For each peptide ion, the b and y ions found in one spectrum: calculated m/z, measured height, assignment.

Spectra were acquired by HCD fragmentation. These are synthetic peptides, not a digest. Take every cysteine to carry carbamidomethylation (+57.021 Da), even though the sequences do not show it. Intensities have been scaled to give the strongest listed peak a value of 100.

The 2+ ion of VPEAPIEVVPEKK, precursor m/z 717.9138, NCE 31
147.113 11 y1
197.128 19 b2
275.208 16 y2
326.171 24 b3
397.208 32 b4
501.303 61 y4
519.813 22 y9++
555.332 24 y10++
600.372 11 y5
607.345 3 b6
619.853 3 y11++
668.380 100 y12++
736.388 11 b7
828.483 10 y7
835.456 13 b8
934.524 8 b9
1038.619 92 y9
1109.656 26 y10
1238.699 22 y11

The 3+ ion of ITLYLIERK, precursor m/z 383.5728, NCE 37
147.113 7 y1
215.139 78 b2
273.174 3 y4++
303.214 39 y2
328.223 2 b3
329.716 5 y5++
411.248 5 y6++
432.257 44 y3
467.790 1 y7++
491.286 2 b4
545.341 100 y4
658.425 95 y5
821.488 81 y6
934.572 3 y7

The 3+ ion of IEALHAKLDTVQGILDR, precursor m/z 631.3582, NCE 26
175.119 18 y1
243.134 41 b2
290.146 7 y2
314.171 33 b3
351.201 17 y6++
400.735 3 y7++
403.230 20 y3
427.255 2 b4
496.282 17 b9++
516.314 10 y4
546.806 14 b10++
564.314 14 b5
565.314 10 y10++
573.336 88 y5
596.340 31 b11++
629.362 11 y11++
635.351 9 b6
660.370 37 b12++
664.880 35 y12++
688.880 9 b13++
701.394 100 y6
733.410 70 y13++
745.422 3 b14++
763.446 4 b7
789.952 18 y14++
800.462 14 y7
825.470 71 y15++
859.478 8 b16++
889.992 23 y16++
901.510 14 y8
991.557 4 b9
1016.537 8 y9
1092.605 7 b10
1191.673 11 b11